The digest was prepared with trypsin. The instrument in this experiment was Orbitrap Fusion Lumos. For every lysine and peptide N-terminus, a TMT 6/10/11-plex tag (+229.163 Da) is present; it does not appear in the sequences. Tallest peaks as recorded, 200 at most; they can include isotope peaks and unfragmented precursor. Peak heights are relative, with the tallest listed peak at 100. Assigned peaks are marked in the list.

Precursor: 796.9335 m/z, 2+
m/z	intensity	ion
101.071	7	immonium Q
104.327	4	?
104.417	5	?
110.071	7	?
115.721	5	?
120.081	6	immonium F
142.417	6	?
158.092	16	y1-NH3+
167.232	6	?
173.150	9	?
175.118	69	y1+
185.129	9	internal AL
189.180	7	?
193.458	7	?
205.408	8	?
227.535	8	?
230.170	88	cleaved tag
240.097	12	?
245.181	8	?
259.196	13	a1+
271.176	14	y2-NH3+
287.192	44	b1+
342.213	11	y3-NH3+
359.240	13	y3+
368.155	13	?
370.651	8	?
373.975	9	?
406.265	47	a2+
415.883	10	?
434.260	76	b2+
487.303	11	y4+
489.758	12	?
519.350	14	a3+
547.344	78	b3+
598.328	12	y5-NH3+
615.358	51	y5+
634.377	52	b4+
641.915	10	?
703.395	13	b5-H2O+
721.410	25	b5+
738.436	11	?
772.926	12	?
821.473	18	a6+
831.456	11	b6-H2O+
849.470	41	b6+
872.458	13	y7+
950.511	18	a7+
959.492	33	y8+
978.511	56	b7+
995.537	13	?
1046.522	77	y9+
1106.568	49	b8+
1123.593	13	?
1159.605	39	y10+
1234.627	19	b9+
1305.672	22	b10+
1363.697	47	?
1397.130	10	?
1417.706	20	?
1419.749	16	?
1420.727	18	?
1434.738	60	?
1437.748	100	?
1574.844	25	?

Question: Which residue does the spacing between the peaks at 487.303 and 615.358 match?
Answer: Observed difference: 128.055. Matching residue: glutamine (Q). Residue mass: 128.059.

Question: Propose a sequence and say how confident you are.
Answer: GFLSSQEQQALR
Estimated confidence: 99%

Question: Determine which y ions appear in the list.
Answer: y1, y3, y4, y5, y7, y8, y9 and y10.

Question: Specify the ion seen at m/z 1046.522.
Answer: The ion y9+ accounts for m/z 1046.522: the last 9 residues (SSQEQQALR), charge 1+.

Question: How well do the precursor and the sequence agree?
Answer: The computed m/z is 796.9333; the error is therefore +0.2 ppm.

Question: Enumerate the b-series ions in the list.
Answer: b1, b2, b3, b4, b5, b6, b7, b8, b9 and b10.